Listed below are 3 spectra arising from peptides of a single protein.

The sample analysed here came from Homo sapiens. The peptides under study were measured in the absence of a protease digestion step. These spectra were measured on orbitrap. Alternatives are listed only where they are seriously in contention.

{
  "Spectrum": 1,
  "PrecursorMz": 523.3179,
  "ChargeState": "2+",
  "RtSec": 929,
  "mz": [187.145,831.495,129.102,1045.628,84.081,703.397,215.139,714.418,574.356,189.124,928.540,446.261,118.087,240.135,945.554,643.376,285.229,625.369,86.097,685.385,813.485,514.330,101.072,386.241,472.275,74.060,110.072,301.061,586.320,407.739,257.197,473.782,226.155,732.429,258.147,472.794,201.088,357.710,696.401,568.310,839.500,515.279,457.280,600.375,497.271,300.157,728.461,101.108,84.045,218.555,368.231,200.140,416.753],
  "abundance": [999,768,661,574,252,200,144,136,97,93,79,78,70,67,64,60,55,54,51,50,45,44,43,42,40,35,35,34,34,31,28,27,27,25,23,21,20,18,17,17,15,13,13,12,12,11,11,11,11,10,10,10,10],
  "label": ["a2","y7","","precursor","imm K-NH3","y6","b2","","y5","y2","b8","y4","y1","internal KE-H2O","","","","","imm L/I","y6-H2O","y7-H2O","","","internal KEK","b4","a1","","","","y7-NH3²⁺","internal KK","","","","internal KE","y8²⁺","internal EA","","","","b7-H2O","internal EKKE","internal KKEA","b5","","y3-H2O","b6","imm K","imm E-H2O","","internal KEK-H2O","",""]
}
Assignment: TIKEKKEAV, probability 0.99

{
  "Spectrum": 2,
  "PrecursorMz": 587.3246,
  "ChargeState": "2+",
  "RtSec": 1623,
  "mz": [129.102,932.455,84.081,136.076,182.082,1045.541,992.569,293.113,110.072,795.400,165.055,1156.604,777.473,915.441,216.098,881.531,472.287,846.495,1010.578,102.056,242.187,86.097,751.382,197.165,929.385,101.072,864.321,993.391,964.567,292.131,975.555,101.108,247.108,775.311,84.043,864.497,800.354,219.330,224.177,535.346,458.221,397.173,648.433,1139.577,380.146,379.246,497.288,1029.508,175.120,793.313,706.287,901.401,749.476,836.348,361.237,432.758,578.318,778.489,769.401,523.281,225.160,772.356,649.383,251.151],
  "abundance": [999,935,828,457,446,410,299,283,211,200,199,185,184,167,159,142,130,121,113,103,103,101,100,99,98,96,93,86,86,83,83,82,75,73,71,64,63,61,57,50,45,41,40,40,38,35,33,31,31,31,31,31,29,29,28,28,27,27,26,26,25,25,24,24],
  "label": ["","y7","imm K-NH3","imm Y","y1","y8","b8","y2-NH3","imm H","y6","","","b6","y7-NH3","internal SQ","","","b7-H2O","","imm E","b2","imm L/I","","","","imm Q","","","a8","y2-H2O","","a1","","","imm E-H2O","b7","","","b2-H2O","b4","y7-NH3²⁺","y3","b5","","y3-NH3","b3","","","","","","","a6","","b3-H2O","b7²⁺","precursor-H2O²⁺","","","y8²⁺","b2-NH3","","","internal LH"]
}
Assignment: KLHRLESQY, probability 0.99

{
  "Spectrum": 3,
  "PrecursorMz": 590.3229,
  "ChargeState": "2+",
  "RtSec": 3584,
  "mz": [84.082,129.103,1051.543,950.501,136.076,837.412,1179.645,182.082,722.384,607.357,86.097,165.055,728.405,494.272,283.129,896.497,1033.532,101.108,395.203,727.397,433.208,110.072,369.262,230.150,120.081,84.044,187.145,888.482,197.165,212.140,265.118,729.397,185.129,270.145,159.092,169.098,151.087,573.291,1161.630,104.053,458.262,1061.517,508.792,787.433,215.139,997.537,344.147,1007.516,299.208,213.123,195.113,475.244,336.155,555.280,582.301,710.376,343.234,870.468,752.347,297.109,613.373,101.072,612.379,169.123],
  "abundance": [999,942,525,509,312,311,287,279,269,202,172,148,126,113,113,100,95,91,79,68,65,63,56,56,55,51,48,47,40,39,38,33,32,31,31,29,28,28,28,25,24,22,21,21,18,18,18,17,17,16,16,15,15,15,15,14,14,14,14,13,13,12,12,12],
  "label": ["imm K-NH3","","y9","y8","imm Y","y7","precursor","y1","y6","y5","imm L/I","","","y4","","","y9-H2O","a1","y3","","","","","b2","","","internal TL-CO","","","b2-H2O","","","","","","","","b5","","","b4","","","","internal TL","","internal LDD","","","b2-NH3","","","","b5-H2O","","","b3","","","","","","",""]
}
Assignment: KTLDDIVGRY, probability 0.99

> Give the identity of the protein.
Dystonin (DST, Q03001).